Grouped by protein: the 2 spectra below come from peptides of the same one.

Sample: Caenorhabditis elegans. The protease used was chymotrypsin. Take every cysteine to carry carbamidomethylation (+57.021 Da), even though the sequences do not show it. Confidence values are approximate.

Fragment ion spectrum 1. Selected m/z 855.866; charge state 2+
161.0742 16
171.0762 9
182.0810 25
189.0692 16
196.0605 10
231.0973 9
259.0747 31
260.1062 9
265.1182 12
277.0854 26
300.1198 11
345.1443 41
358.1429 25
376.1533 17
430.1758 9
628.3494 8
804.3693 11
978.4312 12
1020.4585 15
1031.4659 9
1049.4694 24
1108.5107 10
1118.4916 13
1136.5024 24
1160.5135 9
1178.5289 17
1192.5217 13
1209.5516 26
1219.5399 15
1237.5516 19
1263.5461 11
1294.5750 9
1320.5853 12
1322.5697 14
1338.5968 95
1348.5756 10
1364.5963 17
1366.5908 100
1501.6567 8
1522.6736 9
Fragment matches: 161.07 (a2), 182.08 (y1), 189.07 (b2), 231.10 (internal TE), 345.14 (y2), 430.18 (b5-18), 804.37 (b8), 978.43 (b10), 1031.47 (b11-18), 1049.47 (b11), 1108.51 (a12), 1118.49 (b12-18), 1136.50 (b12), 1192.52 (y10), 1209.55 (a13), 1219.54 (b13-18), 1237.55 (b13), 1263.55 (y11), 1338.60 (a14), 1348.58 (b14-18), 1364.60 (y12), 1366.59 (b14), 1522.67 (y14)
Match: GMGTTAERSSASTEYY
Probability correct: 99%
Alternative assignments: none in contention

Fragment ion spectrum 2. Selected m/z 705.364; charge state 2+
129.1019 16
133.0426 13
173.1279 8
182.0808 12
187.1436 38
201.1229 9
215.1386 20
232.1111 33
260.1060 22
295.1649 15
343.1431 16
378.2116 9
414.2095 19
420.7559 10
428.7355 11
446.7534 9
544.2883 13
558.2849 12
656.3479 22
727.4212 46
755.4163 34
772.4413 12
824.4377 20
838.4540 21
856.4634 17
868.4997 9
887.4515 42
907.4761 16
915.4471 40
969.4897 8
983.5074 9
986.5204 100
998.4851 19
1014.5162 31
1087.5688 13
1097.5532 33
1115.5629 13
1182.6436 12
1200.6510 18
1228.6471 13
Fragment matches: 133.04 (imm C(cam)), 182.08 (y1), 295.16 (y2), 378.21 (b6^2+), 414.21 (b3), 558.28 (b9^2+), 656.35 (b5), 727.42 (a6), 755.42 (b6), 887.45 (a7), 915.45 (b7), 986.52 (a8), 1014.52 (b8), 1087.57 (a9), 1097.55 (b9-18), 1115.56 (b9), 1200.65 (a10), 1228.65 (b10)
Match: REQKNVCVTLY
Probability correct: 99%
Alternative assignments: none in contention

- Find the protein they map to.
  Probable pyruvate dehydrogenase E1 component subunit alpha, mitochondrial (pdha-1, P52899).

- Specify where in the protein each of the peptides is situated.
  REQKNVCVTLY (178-188), GMGTTAERSSASTEYY (222-237).

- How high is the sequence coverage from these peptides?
  7% coverage, from 27 of 397 residues.